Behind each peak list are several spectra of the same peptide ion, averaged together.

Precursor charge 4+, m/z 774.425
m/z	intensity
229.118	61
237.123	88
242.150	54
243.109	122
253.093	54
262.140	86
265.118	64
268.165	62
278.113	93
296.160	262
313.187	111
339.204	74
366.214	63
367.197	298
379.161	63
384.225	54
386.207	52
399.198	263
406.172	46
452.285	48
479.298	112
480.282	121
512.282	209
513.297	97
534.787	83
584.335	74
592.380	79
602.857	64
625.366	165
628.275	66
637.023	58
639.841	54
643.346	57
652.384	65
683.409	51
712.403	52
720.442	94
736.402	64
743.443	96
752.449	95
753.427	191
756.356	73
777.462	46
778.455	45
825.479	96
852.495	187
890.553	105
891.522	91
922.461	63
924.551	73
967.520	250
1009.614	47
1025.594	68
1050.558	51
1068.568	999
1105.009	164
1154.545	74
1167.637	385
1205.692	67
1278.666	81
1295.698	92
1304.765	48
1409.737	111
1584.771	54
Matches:
1) QALAILQGLKADVVTYN[+0.9840]QVTDVQILHDK (low)
2) QALAILQGLKADVVTYNQ[+0.9840]VTDVQILHDK (very low)
3) QALAILQ[+0.9840]GLKADVVTYNQVTDVQILHDK (very low)
Source protein: Thiosulfate-binding protein (cysP, P16700)
Taxon: Escherichia coli
Matched peaks for the leading candidate:
* 237.12 = int TY-CO
* 242.15 = int LQ
* 253.09 = int HD
* 262.14 = y2
* 265.12 = int TY
* 296.16 = b3-NH3
* 313.19 = b3
* 366.21 = b4-H2O
* 367.20 = b4-NH3
* 384.23 = b4
* 399.20 = y3
* 479.30 = b5-H2O
* 480.28 = b5-NH3
* 512.28 = y4
* 534.79 = y9++
* 592.38 = b6-H2O
* 602.86 = b12-H2O++
* 625.37 = y5
* 639.84 = y11-NH3++
* 652.38 = b13-H2O++
* 720.44 = b7-H2O
* 736.40 = y6-NH3
* 752.45 = b15-H2O++
* 753.43 = y6
* 777.46 = b8-H2O
* 778.46 = b8-H2O isotope
* 852.50 = y7
* 890.55 = b9-H2O
* 891.52 = b9-NH3
* 967.52 = y8
* 1050.56 = y9-H2O
* 1068.57 = y9
* 1167.64 = y10
* 1205.69 = b12-NH3
* 1278.67 = y11-NH3
* 1295.70 = y11
* 1304.77 = b13-NH3

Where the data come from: Origin (species): Escherichia coli. The data were collected using HCD fragmentation.